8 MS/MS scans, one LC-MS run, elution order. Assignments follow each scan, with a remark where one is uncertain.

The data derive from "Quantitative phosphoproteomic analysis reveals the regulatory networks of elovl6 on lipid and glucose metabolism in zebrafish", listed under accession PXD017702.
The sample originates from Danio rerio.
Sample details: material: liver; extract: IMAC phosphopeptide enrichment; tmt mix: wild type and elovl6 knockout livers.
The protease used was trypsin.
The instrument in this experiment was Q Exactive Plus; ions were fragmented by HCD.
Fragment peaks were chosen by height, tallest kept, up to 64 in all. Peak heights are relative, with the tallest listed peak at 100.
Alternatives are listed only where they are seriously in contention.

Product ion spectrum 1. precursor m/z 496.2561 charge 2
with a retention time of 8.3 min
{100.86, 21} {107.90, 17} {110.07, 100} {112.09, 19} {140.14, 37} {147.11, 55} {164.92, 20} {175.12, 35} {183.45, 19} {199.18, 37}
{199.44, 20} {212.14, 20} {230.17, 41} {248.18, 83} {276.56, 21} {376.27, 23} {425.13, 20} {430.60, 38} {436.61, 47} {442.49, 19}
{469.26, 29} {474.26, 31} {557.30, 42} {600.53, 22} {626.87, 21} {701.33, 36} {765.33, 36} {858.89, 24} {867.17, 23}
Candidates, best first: unidentified
Precursor neutral mass: 990.498 Da

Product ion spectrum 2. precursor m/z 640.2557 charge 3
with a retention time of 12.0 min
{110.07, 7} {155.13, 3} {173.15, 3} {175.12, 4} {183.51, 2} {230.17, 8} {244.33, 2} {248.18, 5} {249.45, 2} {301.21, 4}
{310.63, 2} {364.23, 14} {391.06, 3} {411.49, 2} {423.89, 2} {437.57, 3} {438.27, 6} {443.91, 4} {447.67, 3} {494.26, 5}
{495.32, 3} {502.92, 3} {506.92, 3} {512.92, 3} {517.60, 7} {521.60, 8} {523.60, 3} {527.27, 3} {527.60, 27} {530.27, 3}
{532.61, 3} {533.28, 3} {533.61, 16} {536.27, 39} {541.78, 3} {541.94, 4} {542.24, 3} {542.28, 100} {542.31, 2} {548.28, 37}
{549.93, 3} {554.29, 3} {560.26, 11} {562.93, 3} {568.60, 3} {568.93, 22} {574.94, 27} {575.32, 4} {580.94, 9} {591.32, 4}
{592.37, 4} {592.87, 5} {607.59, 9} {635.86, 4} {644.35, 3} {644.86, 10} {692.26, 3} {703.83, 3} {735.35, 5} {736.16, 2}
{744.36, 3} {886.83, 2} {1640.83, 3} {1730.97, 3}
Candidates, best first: no confident match
Precursor neutral mass: 1917.745 Da

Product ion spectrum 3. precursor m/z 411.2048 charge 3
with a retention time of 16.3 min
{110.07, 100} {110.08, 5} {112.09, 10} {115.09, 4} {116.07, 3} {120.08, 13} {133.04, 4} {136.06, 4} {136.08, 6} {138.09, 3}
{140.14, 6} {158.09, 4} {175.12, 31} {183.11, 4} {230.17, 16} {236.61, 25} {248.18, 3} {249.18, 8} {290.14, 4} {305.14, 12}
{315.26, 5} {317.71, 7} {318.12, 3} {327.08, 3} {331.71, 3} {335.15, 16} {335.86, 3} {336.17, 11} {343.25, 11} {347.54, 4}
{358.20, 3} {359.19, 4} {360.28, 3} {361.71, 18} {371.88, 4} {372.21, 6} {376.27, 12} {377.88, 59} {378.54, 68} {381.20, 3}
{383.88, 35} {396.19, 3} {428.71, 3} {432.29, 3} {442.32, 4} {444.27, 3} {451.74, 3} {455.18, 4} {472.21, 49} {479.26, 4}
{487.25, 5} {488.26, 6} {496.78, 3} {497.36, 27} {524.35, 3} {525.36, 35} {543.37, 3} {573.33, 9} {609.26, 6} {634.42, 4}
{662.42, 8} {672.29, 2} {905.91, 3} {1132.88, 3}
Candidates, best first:
1) [TMT6plex]-LS[Phospho]IHHC[Carbamidomethyl]R, probability 80%
Precursor neutral mass: 1230.593 Da
Ion assignments: [(110.07, "imm. H"), (112.09, "imm. R-NH3"), (133.04, "imm. C(cam)"), (158.09, "y1-NH3"), (175.12, "y1"), (230.17, "whole tag"), (236.61, "y3++"), (305.14, "y4++"), (315.26, "a1"), (318.12, "y2-NH3"), (331.71, "b4-H3PO4++"), (335.15, "y2"), (343.25, "b1"), (378.54, "prec-H3PO4+++"), (396.19, "y6-H3PO4++"), (455.18, "y3-NH3"), (472.21, "y3"), (525.36, "b3-H3PO4"), (609.26, "y4"), (662.42, "b4-H3PO4")]

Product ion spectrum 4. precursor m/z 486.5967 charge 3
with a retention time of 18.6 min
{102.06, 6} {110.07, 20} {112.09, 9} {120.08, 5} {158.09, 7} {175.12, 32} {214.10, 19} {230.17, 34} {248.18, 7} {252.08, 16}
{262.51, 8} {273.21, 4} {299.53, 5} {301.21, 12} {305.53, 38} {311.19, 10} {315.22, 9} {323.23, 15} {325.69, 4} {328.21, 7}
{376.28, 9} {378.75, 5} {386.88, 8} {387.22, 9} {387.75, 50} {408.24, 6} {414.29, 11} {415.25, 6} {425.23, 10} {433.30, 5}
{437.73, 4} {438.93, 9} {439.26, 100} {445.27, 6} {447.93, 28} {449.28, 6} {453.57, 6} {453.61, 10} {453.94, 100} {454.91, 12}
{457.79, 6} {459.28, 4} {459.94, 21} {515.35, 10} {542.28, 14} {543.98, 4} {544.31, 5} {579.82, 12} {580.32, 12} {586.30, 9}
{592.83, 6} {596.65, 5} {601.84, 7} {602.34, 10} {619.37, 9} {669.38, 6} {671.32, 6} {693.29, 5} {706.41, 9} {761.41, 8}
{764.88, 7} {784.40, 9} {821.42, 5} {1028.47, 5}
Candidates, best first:
1) [TMT6plex]-GTT[Phospho]DEIK[TMT6plex]R, probability 35%
2) [TMT6plex]-GT[Phospho]TDEIK[TMT6plex]R, probability 25%
Precursor neutral mass: 1456.768 Da
Ion assignments, assuming the first: [(102.06, "imm. E"), (112.09, "imm. R-NH3"), (158.09, "y1-NH3"), (175.12, "y1"), (230.17, "whole tag"), (323.23, "y3++"), (378.75, "y4-H2O++"), (387.75, "y4++"), (445.27, "y5++"), (453.94, "prec-H3PO4+++"), (515.35, "y2-NH3"), (586.30, "y7++")]

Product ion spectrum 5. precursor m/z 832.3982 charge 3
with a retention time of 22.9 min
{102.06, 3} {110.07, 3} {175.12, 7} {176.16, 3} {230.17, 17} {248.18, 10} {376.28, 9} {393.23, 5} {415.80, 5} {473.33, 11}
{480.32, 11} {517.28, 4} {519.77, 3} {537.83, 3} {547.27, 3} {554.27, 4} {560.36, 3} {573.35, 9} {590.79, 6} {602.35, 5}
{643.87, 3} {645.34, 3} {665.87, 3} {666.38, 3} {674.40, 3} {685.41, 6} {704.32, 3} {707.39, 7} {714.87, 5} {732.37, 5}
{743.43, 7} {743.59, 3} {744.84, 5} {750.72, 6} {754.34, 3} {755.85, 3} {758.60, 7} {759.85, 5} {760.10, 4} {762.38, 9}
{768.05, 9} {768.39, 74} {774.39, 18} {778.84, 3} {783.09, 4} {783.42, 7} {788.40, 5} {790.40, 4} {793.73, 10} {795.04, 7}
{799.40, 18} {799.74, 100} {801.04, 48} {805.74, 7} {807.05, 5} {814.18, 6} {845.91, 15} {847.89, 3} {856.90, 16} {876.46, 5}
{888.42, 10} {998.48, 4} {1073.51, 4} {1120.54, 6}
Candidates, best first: not identified
Precursor neutral mass: 2494.173 Da

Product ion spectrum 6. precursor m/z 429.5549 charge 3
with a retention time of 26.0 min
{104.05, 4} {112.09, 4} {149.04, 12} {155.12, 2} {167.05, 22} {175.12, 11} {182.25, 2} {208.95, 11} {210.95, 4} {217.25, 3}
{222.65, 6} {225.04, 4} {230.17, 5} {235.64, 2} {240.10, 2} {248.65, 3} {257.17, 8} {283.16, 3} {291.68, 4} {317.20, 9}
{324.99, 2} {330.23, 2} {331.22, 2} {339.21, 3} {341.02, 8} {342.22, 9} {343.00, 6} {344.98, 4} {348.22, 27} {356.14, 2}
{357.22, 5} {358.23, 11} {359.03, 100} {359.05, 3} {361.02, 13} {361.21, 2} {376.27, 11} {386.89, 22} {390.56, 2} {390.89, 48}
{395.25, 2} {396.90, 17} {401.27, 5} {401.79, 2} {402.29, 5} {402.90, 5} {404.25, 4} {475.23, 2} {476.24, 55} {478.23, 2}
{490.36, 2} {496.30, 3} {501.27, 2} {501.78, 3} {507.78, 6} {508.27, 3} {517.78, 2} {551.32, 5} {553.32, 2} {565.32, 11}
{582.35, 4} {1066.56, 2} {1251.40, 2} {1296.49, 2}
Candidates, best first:
1) [TMT6plex]-MDISS[Phospho]IRR, probability 60%
Precursor neutral mass: 1285.643 Da
Ion assignments: [(104.05, "imm. M"), (112.09, "imm. R-NH3"), (175.12, "y1"), (222.65, "y3++"), (230.17, "whole tag"), (257.17, "y4-H3PO4++"), (331.22, "y2"), (357.22, "y6-H3PO4++"), (361.21, "b1"), (396.90, "prec-H3PO4+++"), (476.24, "b2"), (507.78, "b7-H3PO4++")]

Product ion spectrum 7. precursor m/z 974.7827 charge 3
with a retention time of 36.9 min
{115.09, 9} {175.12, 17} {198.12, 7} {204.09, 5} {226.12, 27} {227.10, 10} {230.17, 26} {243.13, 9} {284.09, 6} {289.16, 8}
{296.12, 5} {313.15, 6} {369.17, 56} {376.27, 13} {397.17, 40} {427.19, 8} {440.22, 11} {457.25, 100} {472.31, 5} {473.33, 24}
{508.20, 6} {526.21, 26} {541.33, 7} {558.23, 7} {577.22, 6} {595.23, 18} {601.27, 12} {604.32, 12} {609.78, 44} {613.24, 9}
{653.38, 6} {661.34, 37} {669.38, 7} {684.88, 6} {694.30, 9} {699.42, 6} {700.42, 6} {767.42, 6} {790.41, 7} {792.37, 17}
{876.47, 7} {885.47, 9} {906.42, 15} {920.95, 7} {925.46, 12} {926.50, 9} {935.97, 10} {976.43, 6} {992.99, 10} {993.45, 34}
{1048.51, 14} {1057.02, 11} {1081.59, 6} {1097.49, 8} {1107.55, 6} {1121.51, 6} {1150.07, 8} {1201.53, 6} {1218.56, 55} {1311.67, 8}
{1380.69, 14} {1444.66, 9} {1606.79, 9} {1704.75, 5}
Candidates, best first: unidentified
Precursor neutral mass: 2921.326 Da

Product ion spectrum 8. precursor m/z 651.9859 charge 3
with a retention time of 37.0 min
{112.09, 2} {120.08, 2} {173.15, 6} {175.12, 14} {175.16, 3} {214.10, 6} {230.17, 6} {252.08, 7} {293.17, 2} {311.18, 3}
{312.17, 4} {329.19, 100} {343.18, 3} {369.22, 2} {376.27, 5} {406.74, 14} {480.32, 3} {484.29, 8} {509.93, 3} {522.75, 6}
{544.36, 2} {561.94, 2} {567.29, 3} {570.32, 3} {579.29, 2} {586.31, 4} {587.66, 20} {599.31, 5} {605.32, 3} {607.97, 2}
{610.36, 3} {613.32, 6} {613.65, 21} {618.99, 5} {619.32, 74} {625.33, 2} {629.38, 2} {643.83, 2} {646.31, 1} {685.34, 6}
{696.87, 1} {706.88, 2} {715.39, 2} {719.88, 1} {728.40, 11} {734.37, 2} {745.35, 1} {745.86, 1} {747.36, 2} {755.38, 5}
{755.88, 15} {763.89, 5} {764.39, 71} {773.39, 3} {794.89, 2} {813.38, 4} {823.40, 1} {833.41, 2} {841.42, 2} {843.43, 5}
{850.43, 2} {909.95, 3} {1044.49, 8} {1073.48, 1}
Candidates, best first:
1) [TMT6plex]-S[Phospho]RDDLMDLVRDPGR, probability 98%
Modifications: a TMT 6/10/11-plex tag on the N-terminus and phosphorylation on S1
Chemical formula: C74[13C]4H134N24[15N]O29PS
Bonds covered: 5 of 13
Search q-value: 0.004
Precursor neutral mass: 1952.936 Da
Ion assignments: [(112.09, "imm. R-NH3"), (175.12, "y1"), (214.10, "y4-NH3++"), (230.17, "whole tag"), (311.18, "y3-H2O"), (312.17, "y3-NH3"), (329.19, "y3"), (343.18, "b4-H3PO4++"), (406.74, "y7++"), (484.29, "internal-DLVR"), (522.75, "b7-H3PO4++"), (570.32, "b3-H3PO4"), (579.29, "b8-H3PO4++"), (586.31, "y10++"), (619.32, "prec-H3PO4+++"), (643.83, "y11++"), (646.31, "prec-NH3+++"), (685.34, "b4-H3PO4"), (706.88, "b10-H3PO4++"), (764.39, "b11-H3PO4++"), (813.38, "b11++"), (841.42, "b13-H3PO4++"), (1044.49, "b7-H3PO4")]